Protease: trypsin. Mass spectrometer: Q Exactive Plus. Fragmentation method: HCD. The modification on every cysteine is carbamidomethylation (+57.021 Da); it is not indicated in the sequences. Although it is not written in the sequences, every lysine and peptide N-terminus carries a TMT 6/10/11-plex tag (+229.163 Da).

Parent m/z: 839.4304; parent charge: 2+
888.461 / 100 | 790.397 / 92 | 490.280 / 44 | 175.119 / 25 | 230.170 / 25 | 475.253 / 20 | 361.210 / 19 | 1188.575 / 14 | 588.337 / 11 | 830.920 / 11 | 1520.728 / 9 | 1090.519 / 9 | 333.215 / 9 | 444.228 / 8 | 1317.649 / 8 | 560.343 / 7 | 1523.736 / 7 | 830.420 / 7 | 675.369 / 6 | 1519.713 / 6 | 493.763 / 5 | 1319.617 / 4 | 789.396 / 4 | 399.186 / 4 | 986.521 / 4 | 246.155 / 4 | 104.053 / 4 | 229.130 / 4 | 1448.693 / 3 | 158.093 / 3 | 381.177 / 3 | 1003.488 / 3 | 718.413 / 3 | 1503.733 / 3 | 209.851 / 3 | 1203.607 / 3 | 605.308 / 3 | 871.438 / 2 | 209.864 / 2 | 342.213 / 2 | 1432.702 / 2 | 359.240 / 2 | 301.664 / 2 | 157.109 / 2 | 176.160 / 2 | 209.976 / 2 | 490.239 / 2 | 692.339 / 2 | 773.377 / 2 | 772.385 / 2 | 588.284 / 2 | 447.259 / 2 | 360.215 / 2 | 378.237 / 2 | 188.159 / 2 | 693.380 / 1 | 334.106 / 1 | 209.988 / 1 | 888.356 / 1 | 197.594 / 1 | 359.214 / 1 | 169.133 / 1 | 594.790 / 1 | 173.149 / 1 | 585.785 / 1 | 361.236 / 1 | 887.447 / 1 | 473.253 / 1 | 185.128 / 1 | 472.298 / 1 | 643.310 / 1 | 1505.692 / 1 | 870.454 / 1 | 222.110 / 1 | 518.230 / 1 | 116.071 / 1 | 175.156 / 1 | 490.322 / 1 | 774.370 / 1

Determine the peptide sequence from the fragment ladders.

The neutral mass is 1676.846 Da for the 2+ precursor at m/z 839.4304.

Here is the y series, read from the C-terminus and starting from water plus a proton (19.018):
y1 175.119: +156.101 = R
y2 246.155: +71.036 = A
y3 359.240: +113.085 = L/I
y4 490.280: +131.040 = M
y5 605.308: +115.028 = D
y6 692.339: +87.031 = S
y8 888.461: +196.122 = a mass that would fit P + V
y9 1003.488: +115.027 = D
y10 1090.519: +87.031 = S
y11 1203.607: +113.088 = L/I
y12 1317.649: +114.042 = N
Delta mass, final y ion to intact peptide (MH+): 360.20 = M with the terminal +229.16

b ladder as read from the N-terminus, with a proton (1.007) as the base:
b1 361.210: +360.203 = M with the terminal +229.16
b2 475.253: +114.043 = N
b3 588.337: +113.084 = L/I
b4 675.369: +87.032 = S
b5 790.397: +115.028 = D
b6 887.447: +97.050 = P
b7 986.521: +99.074 = V
b9 1188.575: +202.054 = a mass that would fit D + S
b10 1319.617: +131.042 = M
b11 1432.702: +113.085 = L/I
b12 1503.733: +71.031 = A
End of the b ladder to MH+ - H2O: 156.11 = R

matched_peptide = MNISDPVSDMLAR; calculated_mass = 1676.843 Da. Caveat: nothing in these steps tells L from I.

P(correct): 99%
Labelled peaks: 175.119 is y1; 246.155 is y2; 359.240 is y3; 490.280 is y4; 605.308 is y5; 692.339 is y6; 888.461 is y8; 1003.488 is y9; 1090.519 is y10; 1203.607 is y11; 1317.649 is y12; 361.210 is b1; 475.253 is b2; 588.337 is b3; 675.369 is b4; 790.397 is b5; 887.447 is b6; 986.521 is b7; 1188.575 is b9; 1319.617 is b10; 1432.702 is b11; 1503.733 is b12; 157.109 is y1-H2O; 158.093 is y1-NH3; 229.130 is y2-NH3; 342.213 is y3-NH3; 473.253 is y4-NH3; 588.284 is y5-NH3; 870.454 is y8-H2O; 871.438 is y8-NH3; 772.385 is b5-H2O; 773.377 is b5-NH3; 333.215 is a1; 447.259 is a2; 560.343 is a3; 830.420 is precursor-H2O^2; 830.920 is precursor-NH3^2; 185.128 is LA internal; 334.106 is SDM internal; 399.186 is SDPV internal; 643.310 is PVSDML internal; 104.053 is imm M; 230.170 is cleaved tag